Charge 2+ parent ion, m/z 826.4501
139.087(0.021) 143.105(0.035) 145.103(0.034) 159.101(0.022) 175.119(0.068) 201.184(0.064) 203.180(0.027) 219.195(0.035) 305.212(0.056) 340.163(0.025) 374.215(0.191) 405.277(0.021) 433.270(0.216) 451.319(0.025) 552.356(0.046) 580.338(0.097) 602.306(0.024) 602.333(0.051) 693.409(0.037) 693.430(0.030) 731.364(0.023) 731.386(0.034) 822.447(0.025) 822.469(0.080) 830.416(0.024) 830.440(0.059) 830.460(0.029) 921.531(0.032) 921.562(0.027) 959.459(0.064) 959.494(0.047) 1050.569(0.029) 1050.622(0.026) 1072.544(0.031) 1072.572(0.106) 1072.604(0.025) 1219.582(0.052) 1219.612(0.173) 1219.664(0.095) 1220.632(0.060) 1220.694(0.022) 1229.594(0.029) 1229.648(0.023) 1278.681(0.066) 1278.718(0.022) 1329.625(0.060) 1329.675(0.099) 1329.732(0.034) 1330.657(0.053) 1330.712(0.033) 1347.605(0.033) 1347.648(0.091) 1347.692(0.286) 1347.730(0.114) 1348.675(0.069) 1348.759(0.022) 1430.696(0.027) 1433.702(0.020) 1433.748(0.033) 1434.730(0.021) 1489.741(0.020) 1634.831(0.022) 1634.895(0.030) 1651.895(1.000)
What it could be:
  (itraq8)-QFLEVELDQAR, probability 0.99
PTMs: an iTRAQ 8-plex tag on the N-terminus
Mass error: -1.7 ppm
Cleavages seen: 8 of 10
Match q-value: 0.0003
Protein's organism: Felis catus
Fragment matches: 175.119 y1 | 305.212 tag ion | 374.215 y3 | 405.277 a1 | 433.270 b1 | 580.338 b2 | 602.333 y5 | 693.430 b3 | 731.364 y6 | 822.469 b4 | 830.440 y7 | 921.531 b5 | 959.494 y8 | 1050.569 b6 | 1072.572 y9 | 1219.612 y10 | 1278.681 b8 | 1651.895 parent

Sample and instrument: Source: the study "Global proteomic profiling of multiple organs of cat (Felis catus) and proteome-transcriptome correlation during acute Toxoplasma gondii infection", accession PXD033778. The specimen is from Felis catus. Recorded for this sample: time: 7 days post-infection. Digestion: trypsin. Mass spectrometer: TripleTOF 5600.